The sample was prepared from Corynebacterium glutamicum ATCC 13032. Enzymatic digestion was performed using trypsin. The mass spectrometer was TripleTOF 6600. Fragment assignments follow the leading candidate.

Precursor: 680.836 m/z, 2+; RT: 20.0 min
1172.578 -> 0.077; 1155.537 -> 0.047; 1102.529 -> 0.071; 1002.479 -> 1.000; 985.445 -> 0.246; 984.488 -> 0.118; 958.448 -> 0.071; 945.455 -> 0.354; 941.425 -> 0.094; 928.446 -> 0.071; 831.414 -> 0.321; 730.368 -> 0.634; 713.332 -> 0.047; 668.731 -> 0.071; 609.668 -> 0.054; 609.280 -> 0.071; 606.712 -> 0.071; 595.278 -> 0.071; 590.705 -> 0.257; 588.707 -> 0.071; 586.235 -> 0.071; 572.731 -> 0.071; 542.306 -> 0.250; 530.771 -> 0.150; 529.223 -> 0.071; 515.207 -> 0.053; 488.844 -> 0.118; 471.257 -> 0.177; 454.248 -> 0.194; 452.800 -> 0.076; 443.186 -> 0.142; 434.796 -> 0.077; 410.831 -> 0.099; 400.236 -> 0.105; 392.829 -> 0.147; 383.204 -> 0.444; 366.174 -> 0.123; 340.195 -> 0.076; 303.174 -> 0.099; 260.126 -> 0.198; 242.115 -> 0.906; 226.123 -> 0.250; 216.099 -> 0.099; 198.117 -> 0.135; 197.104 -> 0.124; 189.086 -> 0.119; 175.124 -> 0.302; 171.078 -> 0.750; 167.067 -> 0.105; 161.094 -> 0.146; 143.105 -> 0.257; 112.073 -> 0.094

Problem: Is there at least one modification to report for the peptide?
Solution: None to report.

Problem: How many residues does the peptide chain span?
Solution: The peptide has 14 residues.

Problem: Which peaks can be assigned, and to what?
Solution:
- y2 +QR, 303.174
- y3 +P, 400.236
- y5 +AA, 542.306
- y7 +GM, 730.368
- y8 +T, 831.414
- y9 +N, 945.455
- y10 +G, 1002.479
- y12 +AV, 1172.578
- b2 +TS, 189.086
- b3 +A, 260.126
- y3-NH3, 383.204
- y4-NH3, 454.248
- y7-NH3, 713.332
- y9-NH3, 928.446
- y10-NH3, 985.445
- y12-NH3, 1155.537
- b2-H2O, 171.078
- b3-H2O, 242.115
- a2, 161.094
- internal NT, 216.099

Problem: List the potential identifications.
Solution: {"TSAVGNTGMAAPQR": "99%"}

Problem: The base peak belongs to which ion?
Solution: m/z 1002.479 is identified as y10, representing the last 10 residues (GNTGMAAPQR), charge 1+.

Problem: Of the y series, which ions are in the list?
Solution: y2, y3, y5, y7, y8, y9, y10 and y12.

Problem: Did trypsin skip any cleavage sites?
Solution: None were missed.

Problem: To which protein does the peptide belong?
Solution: Cytochrome c oxidase subunit 3 (ctaE, Q9AEL8), residues 2 to 15.